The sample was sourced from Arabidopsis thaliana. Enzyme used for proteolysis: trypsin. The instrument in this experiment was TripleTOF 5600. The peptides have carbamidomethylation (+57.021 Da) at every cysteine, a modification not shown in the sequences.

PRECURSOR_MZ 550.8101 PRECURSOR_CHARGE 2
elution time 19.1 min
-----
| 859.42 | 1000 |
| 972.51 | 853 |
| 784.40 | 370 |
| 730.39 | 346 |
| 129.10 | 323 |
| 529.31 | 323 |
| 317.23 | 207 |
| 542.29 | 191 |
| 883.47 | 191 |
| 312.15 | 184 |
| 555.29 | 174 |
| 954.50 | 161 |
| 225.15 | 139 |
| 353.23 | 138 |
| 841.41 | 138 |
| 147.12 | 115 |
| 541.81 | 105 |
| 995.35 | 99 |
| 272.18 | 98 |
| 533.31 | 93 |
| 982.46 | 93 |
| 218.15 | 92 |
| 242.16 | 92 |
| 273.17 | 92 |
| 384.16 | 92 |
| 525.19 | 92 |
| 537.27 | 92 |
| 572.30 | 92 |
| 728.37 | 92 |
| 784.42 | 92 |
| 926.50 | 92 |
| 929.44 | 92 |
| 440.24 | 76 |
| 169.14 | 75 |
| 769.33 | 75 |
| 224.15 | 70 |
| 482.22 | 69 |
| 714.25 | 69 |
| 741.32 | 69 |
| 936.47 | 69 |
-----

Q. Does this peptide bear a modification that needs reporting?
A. No reportable modification.

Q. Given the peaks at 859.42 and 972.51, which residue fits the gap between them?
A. The residue mass of leucine or isoleucine (L/I) is 113.08, which matches the gap of 113.09.

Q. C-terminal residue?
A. Lysine (K)

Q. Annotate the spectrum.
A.
m/z 218.15: y2+
m/z 317.23: y3+
m/z 529.31: y5+
m/z 730.39: y7+
m/z 859.42: y8+
m/z 972.51: y9+
m/z 572.30: b5+
m/z 784.40: b7+
m/z 883.47: b8+
m/z 954.50: b9+
m/z 129.10: y1-H2O+
m/z 841.41: y8-H2O+
m/z 353.23: b3-H2O+
m/z 440.24: b4-H2O+
m/z 555.29: b5-NH3+
m/z 936.47: b9-H2O+
m/z 926.50: a9+
m/z 541.81: precursor-H2O++
m/z 542.29: precursor-NH3++

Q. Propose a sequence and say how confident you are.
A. KLESNPDVAK (prob. 99%)

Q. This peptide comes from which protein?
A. Small ribosomal subunit protein mS81 (rPPR8) (At5g15980, Q8LPF1), residues 125 to 134 (shared; other genes: 4).

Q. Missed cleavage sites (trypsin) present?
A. 1 (after K1).